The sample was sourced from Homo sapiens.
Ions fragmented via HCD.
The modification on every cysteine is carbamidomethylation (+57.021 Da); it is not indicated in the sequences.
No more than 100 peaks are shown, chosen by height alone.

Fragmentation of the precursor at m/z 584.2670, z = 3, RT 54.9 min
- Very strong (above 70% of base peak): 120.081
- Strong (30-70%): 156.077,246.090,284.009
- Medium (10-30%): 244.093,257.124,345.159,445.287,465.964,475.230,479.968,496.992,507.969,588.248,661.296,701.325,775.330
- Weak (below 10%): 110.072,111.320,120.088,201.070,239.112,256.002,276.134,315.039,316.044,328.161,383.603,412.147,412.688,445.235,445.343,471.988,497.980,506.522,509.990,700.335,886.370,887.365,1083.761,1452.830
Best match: MNVAGDLFQNGEFATH
Reliability: 99%
Modifications: none
Error: +0.6 ppm
Source protein: Zinc finger MYM-type protein 5 (ZMYM5, Q9UJ78)
Neutral mass: 1749.779 Da
Residues whose order the peaks leave open: M1-N2, A4-D6, F8-Q9, G11-E12
Interpreted peaks:
  156.077 y1 +H
  257.124 y2 +T
  328.161 y3 +A
  475.230 y4 +F
  661.296 y6 +GE
  775.330 y7 +N
  246.090 b2 +MN
  345.159 b3 +V
  588.248 b6 +AGD
  701.325 b7 +L
  239.112 y2-H2O
  886.370 y8-NH3
  244.093 int AGD
  276.134 int FQ
  110.072 H immonium
  120.081 F immonium
  887.365 y8-NH3 isotope